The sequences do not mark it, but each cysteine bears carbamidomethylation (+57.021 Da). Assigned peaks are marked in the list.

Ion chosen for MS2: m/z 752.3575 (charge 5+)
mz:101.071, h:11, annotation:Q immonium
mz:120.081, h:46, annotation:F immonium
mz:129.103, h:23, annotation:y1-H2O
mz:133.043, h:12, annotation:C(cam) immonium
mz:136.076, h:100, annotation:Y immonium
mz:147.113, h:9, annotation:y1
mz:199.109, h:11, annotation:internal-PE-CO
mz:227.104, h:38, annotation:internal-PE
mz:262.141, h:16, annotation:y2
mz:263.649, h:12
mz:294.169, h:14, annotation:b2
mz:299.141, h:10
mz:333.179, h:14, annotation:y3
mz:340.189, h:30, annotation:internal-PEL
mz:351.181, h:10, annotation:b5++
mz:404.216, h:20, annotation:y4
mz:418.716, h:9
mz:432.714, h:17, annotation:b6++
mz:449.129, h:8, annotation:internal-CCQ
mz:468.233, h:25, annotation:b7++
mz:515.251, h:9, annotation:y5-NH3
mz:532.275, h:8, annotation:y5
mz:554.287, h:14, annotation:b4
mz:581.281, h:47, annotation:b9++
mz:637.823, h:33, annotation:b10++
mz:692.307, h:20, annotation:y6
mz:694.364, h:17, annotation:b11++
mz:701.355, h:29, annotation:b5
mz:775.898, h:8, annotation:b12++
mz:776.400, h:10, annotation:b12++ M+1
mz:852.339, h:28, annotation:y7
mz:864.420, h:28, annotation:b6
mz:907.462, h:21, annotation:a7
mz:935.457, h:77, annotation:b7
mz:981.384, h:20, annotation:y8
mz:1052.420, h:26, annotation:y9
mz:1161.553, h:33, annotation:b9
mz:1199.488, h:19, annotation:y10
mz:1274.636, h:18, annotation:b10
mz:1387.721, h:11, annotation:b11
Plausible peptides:
  RHPYFYAPELLYYAQQYKQVFAECCQAADK 0.99
Modifications: only the fixed ones; Elemental formula: C173H245N43O48S2; Calculated mass: 3756.7494 Da; Precursor mass error: +0.5 ppm; Intensity explained: 97%; Bonds covered: 19 of 29; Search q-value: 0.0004; Measured neutral mass: 3756.751 Da; Residues whose order the peaks leave open: R1-H2, P3-Y4, P8-E9, Y13-V20

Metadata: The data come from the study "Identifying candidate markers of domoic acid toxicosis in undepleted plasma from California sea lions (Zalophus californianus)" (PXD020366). Material from Zalophus californianus was analysed. Sample details: material: plasma, undepleted. Enzymatic digestion was performed using trypsin. Note that the instrument was Orbitrap Fusion Lumos.